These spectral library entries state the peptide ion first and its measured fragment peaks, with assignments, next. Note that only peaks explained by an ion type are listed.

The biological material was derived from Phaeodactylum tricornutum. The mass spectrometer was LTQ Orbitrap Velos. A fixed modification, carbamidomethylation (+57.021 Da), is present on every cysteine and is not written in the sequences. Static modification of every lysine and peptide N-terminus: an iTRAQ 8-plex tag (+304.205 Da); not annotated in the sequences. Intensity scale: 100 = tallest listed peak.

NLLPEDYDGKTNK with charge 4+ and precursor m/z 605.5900
mz:136.076 int:6 [imm Y] / mz:199.108 int:4 [int. PE-28] / mz:227.103 int:5 [int. PE] / mz:342.130 int:6 [int. PED]
mz:419.254 int:37 [b1] / mz:420.252 int:4 [b1 13C] / mz:451.316 int:13 [y1] / mz:504.342 int:12 [a2]
mz:532.337 int:87 [b2] / mz:565.359 int:5 [y2] / mz:578.367 int:19 [y5^2] / mz:592.318 int:36 [y10^3]
mz:617.426 int:4 [a3] / mz:620.222 int:4 [int. PEDYD] / mz:635.879 int:14 [y6^2] / mz:645.422 int:35 [b3]
mz:666.408 int:7 [y3] / mz:717.411 int:14 [y7^2] / mz:774.927 int:17 [y8^2] / mz:839.445 int:16 [y9^2]
mz:878.968 int:10 [y10-18^2] / mz:887.973 int:100 [y10^2] / mz:986.547 int:3 [b6]
Reliability: almost certain

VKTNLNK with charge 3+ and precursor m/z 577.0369
mz:404.277 int:79 [b1] / mz:418.789 int:70 [b2^2] / mz:451.314 int:73 [y1] / mz:469.317 int:19 [b3^2]
mz:526.337 int:81 [b4^2] / mz:526.832 int:29 [b4^2 13C] / mz:565.357 int:75 [y2] / mz:571.363 int:100 [p-17^3]
mz:582.879 int:34 [b5^2] / mz:639.900 int:43 [b6^2] / mz:640.398 int:50 [b6^2 13C] / mz:663.419 int:79 [y6^2]
mz:678.441 int:36 [y3] / mz:893.533 int:56 [y5] / mz:1260.772 int:17 [b6-18]
Reliability: almost certain